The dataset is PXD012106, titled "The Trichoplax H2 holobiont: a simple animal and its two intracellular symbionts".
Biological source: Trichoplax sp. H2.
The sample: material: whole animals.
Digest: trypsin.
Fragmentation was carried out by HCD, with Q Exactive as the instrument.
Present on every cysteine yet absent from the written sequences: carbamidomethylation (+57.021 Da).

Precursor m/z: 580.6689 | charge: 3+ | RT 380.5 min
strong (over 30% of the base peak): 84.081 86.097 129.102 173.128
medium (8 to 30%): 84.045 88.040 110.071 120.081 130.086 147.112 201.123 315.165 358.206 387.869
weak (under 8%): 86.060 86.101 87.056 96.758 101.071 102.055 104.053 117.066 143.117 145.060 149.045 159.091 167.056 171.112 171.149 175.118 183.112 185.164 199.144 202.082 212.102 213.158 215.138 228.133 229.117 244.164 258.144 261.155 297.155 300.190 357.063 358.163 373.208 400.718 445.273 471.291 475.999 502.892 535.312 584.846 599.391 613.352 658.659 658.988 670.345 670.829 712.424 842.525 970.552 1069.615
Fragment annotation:
147.112 → y1+ +K
261.155 → y2+ +N
358.206 → y3+ +P
471.291 → y4+ +I
599.391 → y5+ +K
970.552 → y8+ +EEI
1069.615 → y9+ +V
535.312 → y9++
584.846 → y10++ +V
145.060 → b2+ +SG
258.144 → b3+ +L
129.102 → y1-H2O+
130.086 → y1-NH3+
117.066 → a2+
297.155 → int. LNS-H2O
300.190 → int. SIV
315.165 → int. LNS
84.045 → imm(E-H2O)
84.081 → imm(K-NH3)
86.097 → imm(L/I)
87.056 → imm(N)
102.055 → imm(E)
Leading candidate: SGLNSIVVEEIKIPNK, 99%
Formula: C77H134N20O25 | Explained intensity: 60% | Bond coverage: 10 of 15 | Precursor neutral mass: 1738.985 Da | Order not shown by the fragments: S1-G2, N4-I6, E9-I11